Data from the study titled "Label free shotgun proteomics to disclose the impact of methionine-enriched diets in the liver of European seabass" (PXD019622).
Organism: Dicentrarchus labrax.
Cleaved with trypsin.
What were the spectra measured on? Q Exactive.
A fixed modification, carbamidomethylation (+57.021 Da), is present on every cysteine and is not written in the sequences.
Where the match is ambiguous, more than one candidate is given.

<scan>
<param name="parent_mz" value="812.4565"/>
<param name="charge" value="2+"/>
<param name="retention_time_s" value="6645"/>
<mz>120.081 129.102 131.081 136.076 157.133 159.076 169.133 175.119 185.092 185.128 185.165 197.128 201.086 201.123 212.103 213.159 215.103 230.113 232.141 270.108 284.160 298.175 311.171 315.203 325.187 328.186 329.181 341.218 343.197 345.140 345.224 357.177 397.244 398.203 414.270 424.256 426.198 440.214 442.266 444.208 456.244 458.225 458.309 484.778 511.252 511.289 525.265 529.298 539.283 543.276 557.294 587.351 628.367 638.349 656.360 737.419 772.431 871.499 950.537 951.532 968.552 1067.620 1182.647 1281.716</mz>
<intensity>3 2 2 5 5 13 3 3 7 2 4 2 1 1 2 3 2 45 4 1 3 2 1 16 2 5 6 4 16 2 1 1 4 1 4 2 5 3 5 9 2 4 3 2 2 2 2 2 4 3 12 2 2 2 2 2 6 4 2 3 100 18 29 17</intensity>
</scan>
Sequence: TGAIVDVPVGQELLGR
ID confidence: confident
Modified residues: none; Chemical formula: C71H122N20O23; Calculated monoisotopic mass: 1622.8992 Da; Error: -0.4 ppm; Intensity explained: 83%; Protein's organism: Dicentrarchus labrax; Order not fixed by the main ion series: T1-G2, G10-Q11
Ions assigned:
- a2, 131.081
- AI-CO internal, 157.133
- b2, 159.076
- VP-CO internal, 169.133
- y1, 175.119
- AI internal, 185.128
- IV-CO internal, 185.165
- VP internal, 197.128
- b3-H2O, 212.103
- IV internal, 213.159
- VD internal, 215.103
- b3, 230.113
- y2, 232.141
- a4, 315.203
- b4-H2O, 325.187
- IVD internal, 328.186
- GAIV internal, 341.218
- b4, 343.197
- y3, 345.224
- a5, 414.270
- b5-H2O, 424.256
- b5, 442.266
- y4, 458.309
- y9++, 484.778
- PVGQE internal, 511.252
- a6, 529.298
- b6-H2O, 539.283
- b6, 557.294
- y5, 587.351
- a7, 628.367
- b7-H2O, 638.349
- b7, 656.360
- y7, 772.431
- y8, 871.499
- y9-H2O, 950.537
- y9-NH3, 951.532
- y9, 968.552
- y10, 1067.620
- y11, 1182.647
- y12, 1281.716